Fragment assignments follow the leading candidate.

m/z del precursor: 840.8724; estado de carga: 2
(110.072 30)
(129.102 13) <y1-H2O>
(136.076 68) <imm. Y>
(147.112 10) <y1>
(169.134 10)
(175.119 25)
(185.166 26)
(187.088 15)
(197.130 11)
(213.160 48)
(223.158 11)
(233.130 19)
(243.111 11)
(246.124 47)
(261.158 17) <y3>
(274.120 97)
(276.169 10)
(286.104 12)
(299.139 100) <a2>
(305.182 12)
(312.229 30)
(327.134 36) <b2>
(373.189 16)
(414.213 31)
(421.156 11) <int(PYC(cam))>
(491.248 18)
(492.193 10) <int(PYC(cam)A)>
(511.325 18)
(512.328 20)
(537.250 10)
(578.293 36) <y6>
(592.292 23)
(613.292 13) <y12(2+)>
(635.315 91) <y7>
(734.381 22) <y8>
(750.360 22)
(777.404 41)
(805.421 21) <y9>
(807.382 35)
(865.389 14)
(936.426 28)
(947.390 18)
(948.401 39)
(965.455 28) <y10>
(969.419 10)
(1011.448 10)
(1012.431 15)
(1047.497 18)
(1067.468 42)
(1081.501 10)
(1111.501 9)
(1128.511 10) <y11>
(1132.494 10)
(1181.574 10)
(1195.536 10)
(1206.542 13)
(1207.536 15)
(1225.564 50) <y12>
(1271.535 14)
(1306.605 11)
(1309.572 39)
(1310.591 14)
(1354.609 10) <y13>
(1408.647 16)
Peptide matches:
1. YYEPYC(cam)AVGPGYGGK - confident, 99%
Elemental formula: C78H105N17O23S; Calculated mass: 1679.7290 Da; Error: +0.7 ppm; Backbone bonds with an ion: 10 of 14; Taxon: Bos taurus; Observed mass: 1679.730 Da; Residues whose order the peaks leave open: P10-Y12

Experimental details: The sample analysed here came from Bos taurus. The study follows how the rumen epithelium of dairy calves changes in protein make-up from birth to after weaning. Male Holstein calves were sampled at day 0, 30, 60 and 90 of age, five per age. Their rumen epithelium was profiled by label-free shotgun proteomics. Sample conditions: strain: Holstein; material: rumen epithelium. Proteolysis was carried out with trypsin. The instrument was Q Exactive HF, and the fragmentation method was HCD.